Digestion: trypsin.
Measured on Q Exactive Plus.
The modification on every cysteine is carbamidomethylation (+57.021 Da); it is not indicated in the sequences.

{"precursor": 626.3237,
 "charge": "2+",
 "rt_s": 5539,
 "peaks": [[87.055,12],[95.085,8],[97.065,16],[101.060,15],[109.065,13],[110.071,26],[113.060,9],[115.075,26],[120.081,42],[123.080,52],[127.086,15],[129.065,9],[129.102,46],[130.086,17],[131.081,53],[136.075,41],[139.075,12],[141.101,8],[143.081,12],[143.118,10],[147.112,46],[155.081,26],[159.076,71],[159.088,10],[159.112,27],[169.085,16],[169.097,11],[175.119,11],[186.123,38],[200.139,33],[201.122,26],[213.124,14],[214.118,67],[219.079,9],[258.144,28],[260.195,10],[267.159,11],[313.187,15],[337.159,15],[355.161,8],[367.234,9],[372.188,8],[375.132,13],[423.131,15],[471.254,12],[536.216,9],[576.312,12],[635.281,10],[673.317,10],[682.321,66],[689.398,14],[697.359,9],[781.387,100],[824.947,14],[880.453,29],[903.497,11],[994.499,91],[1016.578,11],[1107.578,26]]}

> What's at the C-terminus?
That is lysine (K).

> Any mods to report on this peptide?
No, none.

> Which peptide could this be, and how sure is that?
  SAVNVVCDFLK: 99%

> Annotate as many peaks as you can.
| m/z | ion |
|---|---|
| 781.387 | y6 |
| 994.499 | y8 |
| 159.076 | b2 |
| 214.118 | internal VN |
| 682.321 | y5 |
| 131.081 | a2 |
| 147.112 | y1 |
| 129.102 | y1-H2O |
| 120.081 | F immonium |
| 186.123 | internal VN-CO |
| 880.453 | y7 |
| 258.144 | b3 |
| 130.086 | y1-NH3 |
| 313.187 | internal VNV |
| 423.131 | internal CDF |
| 375.132 | internal VCD |
| 87.055 | N immonium |
| 471.254 | b5 |
| 260.195 | y2 |
| 536.216 | internal CDFL |
| 355.161 | b4-NH3 |
| 372.188 | b4 |

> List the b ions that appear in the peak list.
b2, b3, b4 and b5.

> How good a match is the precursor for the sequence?
Since the calculated m/z is 626.3237, the error works out to 0.0 ppm.

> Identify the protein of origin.
2'-5'-oligoadenylate synthase 1A (Oas1a, P11928), residues 33 to 43; it is shared, with other genes numbering 1.

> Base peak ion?
mz=781.387; ion=y6; description=the last 6 residues (VCDFLK), charge 1+